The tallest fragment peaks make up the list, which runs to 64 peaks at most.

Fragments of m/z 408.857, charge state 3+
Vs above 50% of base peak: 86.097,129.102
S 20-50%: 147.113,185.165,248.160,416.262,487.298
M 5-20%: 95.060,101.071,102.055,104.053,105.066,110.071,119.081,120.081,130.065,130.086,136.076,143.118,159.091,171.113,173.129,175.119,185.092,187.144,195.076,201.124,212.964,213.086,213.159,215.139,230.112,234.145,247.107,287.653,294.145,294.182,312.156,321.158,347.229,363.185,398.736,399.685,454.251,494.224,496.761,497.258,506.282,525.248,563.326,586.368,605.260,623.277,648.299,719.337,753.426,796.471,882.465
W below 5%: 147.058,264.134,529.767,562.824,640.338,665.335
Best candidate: AKESWEMDTK
Conf.: 99%
Not ruled out: none
Theoretical neutral mass: 1223.5492 Da
Species: Bos taurus
Stretches of unproven order: A1-W5
Labelled peaks: 102.055 is Imm-E | 104.053 is Imm-M | 129.102 is y_1-H2O | 130.086 is y_1-NH3 | 147.113 is y_1 | 159.091 is Imm-W | 248.160 is y_2 | 312.156 is b_3-NH3 | 363.185 is y_3 | 494.224 is y_4 | 605.260 is y_5-H2O | 623.277 is y_5

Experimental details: Sampled organism(s): Bos taurus. Sample details: strain: German Holstein; material: kidney cortex and medulla; medium: total mixed ration, 15% crude protein. Protease used: trypsin. The data come from Q Exactive HF.